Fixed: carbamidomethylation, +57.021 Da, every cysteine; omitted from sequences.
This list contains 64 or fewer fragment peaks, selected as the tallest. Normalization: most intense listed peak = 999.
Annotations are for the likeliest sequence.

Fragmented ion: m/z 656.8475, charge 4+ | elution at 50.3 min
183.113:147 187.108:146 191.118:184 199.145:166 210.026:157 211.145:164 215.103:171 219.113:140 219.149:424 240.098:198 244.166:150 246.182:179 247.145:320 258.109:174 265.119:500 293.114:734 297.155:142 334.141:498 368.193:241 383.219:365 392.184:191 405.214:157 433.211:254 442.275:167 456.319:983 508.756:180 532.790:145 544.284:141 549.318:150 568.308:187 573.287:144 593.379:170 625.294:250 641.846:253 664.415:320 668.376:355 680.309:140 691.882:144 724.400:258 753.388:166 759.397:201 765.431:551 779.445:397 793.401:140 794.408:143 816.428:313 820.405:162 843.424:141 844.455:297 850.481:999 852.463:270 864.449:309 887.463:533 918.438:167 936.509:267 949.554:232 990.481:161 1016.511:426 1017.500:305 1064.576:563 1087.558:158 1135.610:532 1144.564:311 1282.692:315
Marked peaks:
DV-CO internal: 187.11
FA-CO internal: 191.12
VV internal: 199.15
PL internal: 211.15
DV internal: 215.10
FA internal: 219.11
VF-CO internal: 219.15
EQ-H2O internal: 240.10
y2: 246.18
VF internal: 247.15
EQ internal: 258.11
a2: 265.12
b2: 293.11
PAAG internal: 297.16
FAD internal: 334.14
PAAGA internal: 368.19
b3: 392.18
VFAD internal: 433.21
y4: 456.32
b10^2+: 508.76
y10^2+: 532.79
y11^2+: 568.31
y5: 593.38
y12^2+: 641.85
y6: 664.42
b7: 759.40
y7: 779.45
b8: 816.43
y8: 850.48
b9: 887.46
y9: 949.55
b10: 1016.51
y10: 1064.58
y11: 1135.61
b11: 1144.56
y12: 1282.69
Top candidate: YEVKPAAGAEQVVFADVADAHPLVK
How sure: high, 99%
Other candidates: n/a
PTMs: none
Theoretical neutral mass: 2623.3646 Da
Share of listed intensity explained: 67%
Bond coverage: 17 of 24
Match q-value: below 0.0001
From protein: Protein YAE1 (FUG_LOCUS18856, A0A2H3GVV9)
Protein positions: 158-182
Species: Gibberella zeae
Neutral mass: 2623.361 Da
Stretches of unproven order: Y1-E2, K4-A7, P22-L23, V24-K25

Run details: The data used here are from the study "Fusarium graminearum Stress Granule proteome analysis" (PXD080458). Organism of origin: Fusarium graminearum. The sample: extract: stress granule-enriched fraction. Enzymatic digestion was performed using trypsin. Analysis was carried out on Q Exactive.